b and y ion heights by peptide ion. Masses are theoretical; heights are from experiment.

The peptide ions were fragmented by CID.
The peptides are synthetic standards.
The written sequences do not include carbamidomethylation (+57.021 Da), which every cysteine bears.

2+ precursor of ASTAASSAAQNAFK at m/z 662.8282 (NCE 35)
mass_to_charge=260.124; rel=1; annotation=b3
mass_to_charge=294.181; rel=22; annotation=y2
mass_to_charge=331.161; rel=8; annotation=b4
mass_to_charge=365.218; rel=12; annotation=y3
mass_to_charge=375.201; rel=1; annotation=y7 2+
mass_to_charge=402.198; rel=17; annotation=b5
mass_to_charge=462.233; rel=3; annotation=y9 2+
mass_to_charge=479.261; rel=44; annotation=y4
mass_to_charge=489.230; rel=12; annotation=b6
mass_to_charge=497.751; rel=1; annotation=y10 2+
mass_to_charge=533.270; rel=4; annotation=y11 2+
mass_to_charge=576.262; rel=10; annotation=b7
mass_to_charge=583.794; rel=14; annotation=y12 2+
mass_to_charge=607.320; rel=41; annotation=y5
mass_to_charge=647.299; rel=15; annotation=b8
mass_to_charge=678.357; rel=97; annotation=y6
mass_to_charge=718.337; rel=13; annotation=b9
mass_to_charge=749.394; rel=60; annotation=y7
mass_to_charge=836.426; rel=63; annotation=y8
mass_to_charge=846.395; rel=24; annotation=b10
mass_to_charge=923.458; rel=100; annotation=y9
mass_to_charge=960.438; rel=9; annotation=b11
mass_to_charge=994.495; rel=43; annotation=y10
mass_to_charge=1031.475; rel=27; annotation=b12
mass_to_charge=1065.532; rel=10; annotation=y11
mass_to_charge=1166.580; rel=1; annotation=y12
mass_to_charge=1178.544; rel=21; annotation=b13
mass_to_charge=1253.612; rel=1; annotation=y13

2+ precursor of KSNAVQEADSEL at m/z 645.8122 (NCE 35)
mass_to_charge=216.134; rel=1; annotation=b2
mass_to_charge=261.145; rel=3; annotation=y2
mass_to_charge=330.177; rel=3; annotation=b3
mass_to_charge=348.177; rel=6; annotation=y3
mass_to_charge=379.196; rel=1; annotation=b7 2+
mass_to_charge=401.214; rel=8; annotation=b4
mass_to_charge=414.714; rel=1; annotation=b8 2+
mass_to_charge=463.203; rel=8; annotation=y4
mass_to_charge=472.228; rel=8; annotation=b9 2+
mass_to_charge=500.283; rel=60; annotation=b5
mass_to_charge=515.744; rel=8; annotation=b10 2+
mass_to_charge=534.241; rel=12; annotation=y5
mass_to_charge=580.265; rel=100; annotation=b11 2+
mass_to_charge=628.341; rel=47; annotation=b6
mass_to_charge=663.283; rel=18; annotation=y6
mass_to_charge=757.384; rel=27; annotation=b7
mass_to_charge=791.342; rel=47; annotation=y7
mass_to_charge=828.421; rel=34; annotation=b8
mass_to_charge=890.410; rel=10; annotation=y8
mass_to_charge=943.448; rel=34; annotation=b9
mass_to_charge=961.447; rel=2; annotation=y9
mass_to_charge=1030.480; rel=23; annotation=b10
mass_to_charge=1075.490; rel=1; annotation=y10
mass_to_charge=1159.523; rel=13; annotation=b11
mass_to_charge=1162.522; rel=1; annotation=y11

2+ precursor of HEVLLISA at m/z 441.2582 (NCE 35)
mass_to_charge=177.087; rel=41; annotation=y2
mass_to_charge=240.134; rel=1; annotation=b4 2+
mass_to_charge=267.109; rel=1; annotation=b2
mass_to_charge=290.171; rel=9; annotation=y3
mass_to_charge=296.676; rel=1; annotation=b5 2+
mass_to_charge=353.218; rel=15; annotation=b6 2+
mass_to_charge=366.177; rel=1; annotation=b3
mass_to_charge=396.734; rel=100; annotation=b7 2+
mass_to_charge=403.255; rel=2; annotation=y4
mass_to_charge=479.261; rel=2; annotation=b4
mass_to_charge=516.339; rel=1; annotation=y5
mass_to_charge=592.345; rel=20; annotation=b5
mass_to_charge=615.408; rel=1; annotation=y6
mass_to_charge=705.429; rel=94; annotation=b6
mass_to_charge=744.450; rel=1; annotation=y7
mass_to_charge=792.461; rel=4; annotation=b7

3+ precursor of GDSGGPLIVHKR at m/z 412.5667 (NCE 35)
mass_to_charge=152.111; rel=1; annotation=y2 2+
mass_to_charge=173.056; rel=11; annotation=b2
mass_to_charge=175.119; rel=1; annotation=y1
mass_to_charge=220.640; rel=1; annotation=y3 2+
mass_to_charge=260.088; rel=5; annotation=b3
mass_to_charge=270.174; rel=6; annotation=y4 2+
mass_to_charge=303.214; rel=1; annotation=y2
mass_to_charge=317.109; rel=2; annotation=b4
mass_to_charge=326.716; rel=11; annotation=y5 2+
mass_to_charge=374.131; rel=3; annotation=b5
mass_to_charge=383.258; rel=2; annotation=y6 2+
mass_to_charge=431.785; rel=26; annotation=y7 2+
mass_to_charge=440.273; rel=1; annotation=y3
mass_to_charge=460.295; rel=71; annotation=y8 2+
mass_to_charge=467.243; rel=1; annotation=b10 2+
mass_to_charge=471.183; rel=1; annotation=b6
mass_to_charge=488.806; rel=47; annotation=y9 2+
mass_to_charge=531.291; rel=2; annotation=b11 2+
mass_to_charge=532.322; rel=100; annotation=y10 2+
mass_to_charge=539.341; rel=14; annotation=y4
mass_to_charge=584.267; rel=6; annotation=b7
mass_to_charge=652.425; rel=2; annotation=y5
mass_to_charge=697.352; rel=1; annotation=b8
mass_to_charge=796.420; rel=1; annotation=b9
mass_to_charge=862.562; rel=1; annotation=y7

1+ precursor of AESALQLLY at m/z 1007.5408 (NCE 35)
mass_to_charge=288.119; rel=1; annotation=b3
mass_to_charge=295.165; rel=1; annotation=y2
mass_to_charge=359.156; rel=1; annotation=b4
mass_to_charge=408.249; rel=1; annotation=y3
mass_to_charge=472.240; rel=3; annotation=b5
mass_to_charge=536.308; rel=3; annotation=y4
mass_to_charge=600.299; rel=7; annotation=b6
mass_to_charge=649.392; rel=1; annotation=y5
mass_to_charge=713.383; rel=36; annotation=b7
mass_to_charge=720.429; rel=1; annotation=y6
mass_to_charge=807.461; rel=1; annotation=y7
mass_to_charge=826.467; rel=100; annotation=b8
mass_to_charge=936.504; rel=1; annotation=y8